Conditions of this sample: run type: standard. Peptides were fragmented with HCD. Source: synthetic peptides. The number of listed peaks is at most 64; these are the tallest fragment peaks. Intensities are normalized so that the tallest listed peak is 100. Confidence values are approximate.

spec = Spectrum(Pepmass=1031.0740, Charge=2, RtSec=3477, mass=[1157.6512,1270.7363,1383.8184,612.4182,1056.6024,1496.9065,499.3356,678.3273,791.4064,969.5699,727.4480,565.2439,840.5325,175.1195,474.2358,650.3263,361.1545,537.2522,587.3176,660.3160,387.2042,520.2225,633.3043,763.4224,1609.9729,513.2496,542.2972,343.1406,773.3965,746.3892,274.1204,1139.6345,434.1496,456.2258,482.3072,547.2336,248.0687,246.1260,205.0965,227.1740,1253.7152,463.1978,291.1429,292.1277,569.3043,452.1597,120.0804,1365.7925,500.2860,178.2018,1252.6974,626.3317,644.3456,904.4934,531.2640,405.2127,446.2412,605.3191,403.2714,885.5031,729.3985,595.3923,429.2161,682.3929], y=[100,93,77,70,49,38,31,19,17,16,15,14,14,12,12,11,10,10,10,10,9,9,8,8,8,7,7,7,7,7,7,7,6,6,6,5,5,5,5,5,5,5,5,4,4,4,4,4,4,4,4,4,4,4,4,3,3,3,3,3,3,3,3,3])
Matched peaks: 175.1195 is y1 +R, 499.3356 is y4 +PVK, 612.4182 is y5 +L, 727.4480 is y6 +D, 840.5325 is y7 +I, 969.5699 is y8 +E, 1056.6024 is y9 +S, 1157.6512 is y10 +T, 1270.7363 is y11 +L, 1383.8184 is y12 +L, 1496.9065 is y13 +L, 1609.9729 is y14 +L, 885.5031 is y15++ +C(+57.02), 205.0965 is b2 +GF, 292.1277 is b3 +S, 452.1597 is b4 +C(+57.02), 565.2439 is b5 +L, 678.3273 is b6 +L, 791.4064 is b7 +L, 904.4934 is b8 +L, 482.3072 is y4-NH3, 595.3923 is y5-NH3, 1139.6345 is y10-H2O, 1253.7152 is y11-NH3, 1365.7925 is y12-H2O, 274.1204 is b3-H2O, 434.1496 is b4-H2O, 547.2336 is b5-H2O, 660.3160 is b6-H2O, 773.3965 is b7-H2O, 537.2522 is a5, 227.1740 is internal LL, 248.0687 is internal SC(+57.02), 343.1406 is internal SC(+57.02)L-H2O, 361.1545 is internal SC(+57.02)L, 387.2042 is internal C(+57.02)LL, 474.2358 is internal SC(+57.02)LL, 500.2860 is internal C(+57.02)LLL, 120.0804 is immonium F
Putative peptide: GFSC(+57.02)LLLLTSEIDLPVKR
Certainty: 99%
Runners-up: none close
PTMs: carbamidomethylation on C4
Chemical formula: C93H157N23O27S
Error: -0.3 ppm
Explained intensity: 84%
Cleavages seen: 14 of 17
Precursor neutral mass: 2060.133 Da
Residues the ladder does not order: G1-F2, P15-K17